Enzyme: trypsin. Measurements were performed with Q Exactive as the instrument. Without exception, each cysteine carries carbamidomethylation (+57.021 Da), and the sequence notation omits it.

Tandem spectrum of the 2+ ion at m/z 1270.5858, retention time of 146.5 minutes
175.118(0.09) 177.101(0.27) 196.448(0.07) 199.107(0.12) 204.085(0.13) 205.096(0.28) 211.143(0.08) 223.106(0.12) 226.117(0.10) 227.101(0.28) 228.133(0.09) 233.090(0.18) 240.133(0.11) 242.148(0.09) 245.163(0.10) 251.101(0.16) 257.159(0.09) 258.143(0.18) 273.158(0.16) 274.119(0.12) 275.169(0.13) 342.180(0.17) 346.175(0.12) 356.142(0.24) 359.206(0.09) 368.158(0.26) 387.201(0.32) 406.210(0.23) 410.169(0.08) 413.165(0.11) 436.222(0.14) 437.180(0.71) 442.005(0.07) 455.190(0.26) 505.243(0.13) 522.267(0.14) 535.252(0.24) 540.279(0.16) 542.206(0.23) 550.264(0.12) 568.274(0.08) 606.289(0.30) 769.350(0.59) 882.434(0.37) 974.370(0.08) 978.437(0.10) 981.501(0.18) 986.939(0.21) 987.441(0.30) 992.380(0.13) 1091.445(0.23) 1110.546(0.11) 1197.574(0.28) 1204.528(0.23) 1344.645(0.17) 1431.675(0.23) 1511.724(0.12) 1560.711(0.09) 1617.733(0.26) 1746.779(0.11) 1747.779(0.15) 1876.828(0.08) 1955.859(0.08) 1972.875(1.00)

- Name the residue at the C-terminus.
  That is lysine (K).

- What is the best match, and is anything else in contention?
  GFYSLPEEGESFSEVIYAEMQK
Confidence: high, 99%
Not ruled out: none

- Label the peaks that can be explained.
  275.169 = y2 | 406.210 = y3 | 535.252 = y4 | 606.289 = y5 | 769.350 = y6 | 882.434 = y7 | 981.501 = y8 | 1110.546 = y9 | 1197.574 = y10 | 1344.645 = y11 | 1431.675 = y12 | 1560.711 = y13 | 1617.733 = y14 | 1746.779 = y15 | 1972.875 = y17 | 986.939 = y17^2 | 205.096 = b2 | 368.158 = b3 | 455.190 = b4 | 568.274 = b5 | 257.159 = y2-18 | 258.143 = y2-17 | 1955.859 = y17-17 | 437.180 = b4-18 | 550.264 = b5-18 | 177.101 = a2 | 540.279 = a5 | 199.107 = internal PE-28 | 211.143 = internal LP | 223.106 = internal YS-28 | 227.101 = internal PE | 233.090 = internal YS-18 | 251.101 = internal YS | 356.142 = internal PEE | 413.165 = internal PEEG | 542.206 = internal PEEGE | 987.441 = y17^2 13C | 1747.779 = y15 13C

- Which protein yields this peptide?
  Heterogeneous nuclear ribonucleoprotein U (HNRNPU, A0A671WKQ2), residues 565 to 586.

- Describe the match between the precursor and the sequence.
  With a calculated m/z of 1270.5805, the error comes to +4.2 ppm.